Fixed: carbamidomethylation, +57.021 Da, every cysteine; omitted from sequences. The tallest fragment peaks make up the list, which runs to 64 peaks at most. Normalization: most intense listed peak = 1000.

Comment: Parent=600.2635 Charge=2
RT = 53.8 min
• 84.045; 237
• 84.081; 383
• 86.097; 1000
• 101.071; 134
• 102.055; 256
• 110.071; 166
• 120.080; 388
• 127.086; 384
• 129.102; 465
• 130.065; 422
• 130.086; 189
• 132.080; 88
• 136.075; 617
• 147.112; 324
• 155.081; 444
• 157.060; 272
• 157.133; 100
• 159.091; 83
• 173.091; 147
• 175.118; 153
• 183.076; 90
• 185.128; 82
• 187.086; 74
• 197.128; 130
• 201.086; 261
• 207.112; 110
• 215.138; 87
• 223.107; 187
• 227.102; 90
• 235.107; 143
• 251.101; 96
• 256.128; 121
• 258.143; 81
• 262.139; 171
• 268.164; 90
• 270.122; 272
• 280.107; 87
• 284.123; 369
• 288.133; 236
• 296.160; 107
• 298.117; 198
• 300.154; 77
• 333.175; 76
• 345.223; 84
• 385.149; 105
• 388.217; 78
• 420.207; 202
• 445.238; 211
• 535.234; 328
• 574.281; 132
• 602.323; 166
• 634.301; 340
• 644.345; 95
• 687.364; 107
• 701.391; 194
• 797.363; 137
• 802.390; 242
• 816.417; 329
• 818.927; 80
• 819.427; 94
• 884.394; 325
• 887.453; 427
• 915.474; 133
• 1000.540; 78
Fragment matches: immonium Y 136.075; y1-H2O 129.102; immonium K-NH3 84.081; y6 634.301; y5 535.234; y8 884.394; y1 147.112; a1 102.055; immonium E-H2O 84.045; a2 288.133; y4 420.207; b2-H2O 298.117; y1-NH3 130.086; y2 262.139; y7 797.363; b3-H2O 385.149; immonium W 159.091; y3 333.175
Peptide: EWSYVDSADK
Certainty: 99%
Modifications: none | Theoretical neutral mass: 1198.5142 Da | Cleavages seen: 8 of 9 | Measured neutral mass: 1198.512 Da
Further peaks fit a co-eluting peptide: GPEIDIEGPSGK, charge 2, m/z 599.80; its peaks: b2 155.081; b3 284.123; y4 388.217; y5 445.238; y6 574.281; y7 687.364; y8 802.390; y9 915.474

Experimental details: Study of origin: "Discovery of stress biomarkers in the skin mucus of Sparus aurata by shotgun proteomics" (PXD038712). The sample originates from Sparus aurata. Experimental condition: material: skin mucus; treatment: hypoxia. Proteins were cut into peptides with trypsin. What were the spectra measured on? Q Exactive.